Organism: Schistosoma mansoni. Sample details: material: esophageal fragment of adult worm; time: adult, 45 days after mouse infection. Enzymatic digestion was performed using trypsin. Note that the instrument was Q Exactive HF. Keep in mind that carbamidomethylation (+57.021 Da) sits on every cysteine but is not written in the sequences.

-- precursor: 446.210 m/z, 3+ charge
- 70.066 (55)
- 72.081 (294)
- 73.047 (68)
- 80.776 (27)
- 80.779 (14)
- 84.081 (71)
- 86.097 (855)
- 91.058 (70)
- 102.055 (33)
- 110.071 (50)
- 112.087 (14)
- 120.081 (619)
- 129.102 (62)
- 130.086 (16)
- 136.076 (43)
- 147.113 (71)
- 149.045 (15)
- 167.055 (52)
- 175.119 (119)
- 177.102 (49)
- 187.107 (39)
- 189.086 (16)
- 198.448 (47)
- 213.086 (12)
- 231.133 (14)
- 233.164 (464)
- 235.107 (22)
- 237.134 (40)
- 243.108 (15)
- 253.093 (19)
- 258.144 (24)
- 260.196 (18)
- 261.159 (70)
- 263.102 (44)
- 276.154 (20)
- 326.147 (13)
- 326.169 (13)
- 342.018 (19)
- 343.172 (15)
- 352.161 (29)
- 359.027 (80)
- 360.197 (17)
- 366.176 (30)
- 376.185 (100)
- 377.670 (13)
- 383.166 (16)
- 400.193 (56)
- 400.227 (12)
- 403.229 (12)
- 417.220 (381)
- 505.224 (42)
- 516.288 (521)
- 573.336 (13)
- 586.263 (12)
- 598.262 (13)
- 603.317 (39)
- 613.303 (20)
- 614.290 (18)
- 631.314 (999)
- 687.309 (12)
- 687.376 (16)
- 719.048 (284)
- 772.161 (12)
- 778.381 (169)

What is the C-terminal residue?
The residue is lysine (K).

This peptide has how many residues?
Length: 11 residues.

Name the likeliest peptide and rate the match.
VDHFSFVNDEK
Confidence: 99%

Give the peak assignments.
72.081  immonium V
84.081  immonium K-NH3
102.055  immonium E
110.071  immonium H
120.081  immonium F
129.102  y1-H2O
130.086  y1-NH3
147.113  y1
187.107  a2
258.144  y2-H2O
276.154  y2
352.161  b3
376.185  y6^2
505.224  y4
586.263  b5
Looks chimeric with: LFDVGGQR, charge 2, m/z 446.24; its peaks: y1 175.119, b2 261.159, y3 360.197, y4 417.220, y5 516.288, y6 631.314, y7 778.381